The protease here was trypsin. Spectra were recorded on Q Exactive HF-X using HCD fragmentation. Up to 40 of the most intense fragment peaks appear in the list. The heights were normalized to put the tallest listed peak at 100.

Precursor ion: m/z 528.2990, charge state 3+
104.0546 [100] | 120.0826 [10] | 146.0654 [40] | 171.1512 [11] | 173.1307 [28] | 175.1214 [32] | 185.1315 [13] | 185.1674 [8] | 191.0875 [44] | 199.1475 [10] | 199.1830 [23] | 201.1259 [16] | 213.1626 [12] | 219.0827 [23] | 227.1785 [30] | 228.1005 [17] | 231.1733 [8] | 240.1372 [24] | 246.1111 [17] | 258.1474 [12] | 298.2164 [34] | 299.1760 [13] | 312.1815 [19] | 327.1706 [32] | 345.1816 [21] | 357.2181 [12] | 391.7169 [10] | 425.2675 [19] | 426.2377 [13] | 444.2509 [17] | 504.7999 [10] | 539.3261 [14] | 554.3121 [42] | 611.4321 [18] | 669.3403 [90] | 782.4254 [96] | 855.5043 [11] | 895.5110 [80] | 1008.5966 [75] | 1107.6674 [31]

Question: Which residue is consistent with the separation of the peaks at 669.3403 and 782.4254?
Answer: A difference of 113.0851 is observed; it matches leucine or isoleucine (L/I), residue mass 113.0841.

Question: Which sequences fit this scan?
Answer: MSGTVVLLLDEIHR
Reliability: 99%

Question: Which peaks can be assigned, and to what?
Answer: 104.0546 is immonium M, 782.4254 is y6, 669.3403 is y5, 895.5110 is y7, 1008.5966 is y8, 191.0875 is a2, 554.3121 is y4, 175.1214 is y1, 1107.6674 is y9, 227.1785 is int(LL), 173.1307 is int(TV-CO), 240.1372 is int(GTV-H2O), 219.0827 is b2, 199.1830 is int(LL-CO), 345.1816 is int(SGTV), 425.2675 is y3, 312.1815 is y2, 246.1111 is int(SGT), 228.1005 is int(SGT-H2O), 201.1259 is int(TV), 213.1626 is int(VL), 258.1474 is int(GTV), 357.2181 is int(GTVV), 171.1512 is int(VV-CO), 504.7999 is y8^2, 199.1475 is int(VV), 391.7169 is y6^2, 185.1674 is int(VL-CO)

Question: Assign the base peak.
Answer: The ion at m/z 104.0546 is immonium M, corresponding to the immonium ion of methionine.